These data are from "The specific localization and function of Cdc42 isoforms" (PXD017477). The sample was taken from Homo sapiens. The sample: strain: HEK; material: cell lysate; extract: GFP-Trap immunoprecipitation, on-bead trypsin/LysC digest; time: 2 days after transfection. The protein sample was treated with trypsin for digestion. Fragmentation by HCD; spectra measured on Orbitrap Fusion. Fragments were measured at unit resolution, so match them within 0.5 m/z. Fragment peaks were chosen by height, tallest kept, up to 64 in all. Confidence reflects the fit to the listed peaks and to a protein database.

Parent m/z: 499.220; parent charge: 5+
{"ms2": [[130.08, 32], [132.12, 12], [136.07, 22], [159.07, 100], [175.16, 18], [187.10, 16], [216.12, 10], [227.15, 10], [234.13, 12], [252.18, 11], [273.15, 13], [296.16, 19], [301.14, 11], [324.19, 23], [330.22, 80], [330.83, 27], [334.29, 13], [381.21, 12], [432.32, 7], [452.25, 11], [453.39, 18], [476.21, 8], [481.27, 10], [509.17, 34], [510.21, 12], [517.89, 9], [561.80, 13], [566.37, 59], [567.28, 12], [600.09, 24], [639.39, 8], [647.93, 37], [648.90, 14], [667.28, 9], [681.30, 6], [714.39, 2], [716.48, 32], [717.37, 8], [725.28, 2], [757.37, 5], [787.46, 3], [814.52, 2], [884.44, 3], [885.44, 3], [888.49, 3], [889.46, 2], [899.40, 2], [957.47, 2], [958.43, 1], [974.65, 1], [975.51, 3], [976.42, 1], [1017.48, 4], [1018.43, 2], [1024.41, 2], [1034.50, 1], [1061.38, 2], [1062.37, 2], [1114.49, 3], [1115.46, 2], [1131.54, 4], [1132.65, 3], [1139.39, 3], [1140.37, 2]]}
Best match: HWGAGWDGGHHYPEMDARQER 99%
Mods: none; Theoretical neutral mass: 2491.0625 Da; Cleavages seen: 13 of 20; Protein's organism: Homo sapiens
Peak annotations: {"y1": 175.16, "y3": 432.32, "y5++": 330.22, "y7++": 453.39, "y8": 1034.50, "y9": 1131.54, "y9++": 566.37, "y10++": 647.93, "y11++": 716.48, "y14+++": 561.80, "b2": 324.19, "b3": 381.21, "b4": 452.25, "b5": 509.17, "b10": 1061.38, "y6-NH3": 757.37, "y7-NH3": 888.49, "y8-NH3": 1017.48, "y9-NH3": 1114.49, "a2": 296.16, "a5": 481.27, "y8++ or y12-H2O+++": 517.89, "b11++ or y15+++": 600.09, "Y immonium": 136.07, "W immonium": 159.07, "b5 13C": 510.21, "y7-NH3 13C": 889.46, "y8-NH3 13C": 1018.43, "b10 13C": 1062.37, "y9-NH3 13C": 1115.46, "y9 13C": 1132.65}